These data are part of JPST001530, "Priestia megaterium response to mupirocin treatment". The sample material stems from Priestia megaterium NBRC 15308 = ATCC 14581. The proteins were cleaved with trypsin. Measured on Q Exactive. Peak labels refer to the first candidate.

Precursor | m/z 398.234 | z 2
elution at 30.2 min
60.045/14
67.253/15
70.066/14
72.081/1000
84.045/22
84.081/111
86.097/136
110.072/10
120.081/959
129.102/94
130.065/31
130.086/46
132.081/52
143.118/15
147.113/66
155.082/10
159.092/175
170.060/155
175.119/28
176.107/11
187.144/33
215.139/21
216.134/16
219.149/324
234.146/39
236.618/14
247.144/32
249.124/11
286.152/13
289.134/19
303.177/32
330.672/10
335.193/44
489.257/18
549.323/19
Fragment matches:
m/z 60.045: imm S
m/z 72.081: imm V
m/z 84.081: imm K-NH3
m/z 86.097: imm L/I
m/z 120.081: imm F
m/z 129.102: y1-H2O
m/z 130.086: y1-NH3
m/z 147.113: y1
m/z 187.144: internal TL-CO
m/z 215.139: internal TL
m/z 216.134: y2-H2O
m/z 219.149: a2
m/z 234.146: y2
m/z 247.144: b2
m/z 249.124: internal FT
m/z 335.193: y3
m/z 549.323: y5
Suggested sequence: VFTLTSK, 95%
PTMs: none
Elemental formula: C37H62N8O11
Calculated mass: 794.4538 Da
Explained intensity: 82%
Cleavages seen: 4 of 6
Source protein: Heparinase II/III-like family protein (BG04_3375, A0A0B6AMV6)
Position in protein: 513-519
Protein's organism: Priestia megaterium
Precursor neutral mass: 794.453 Da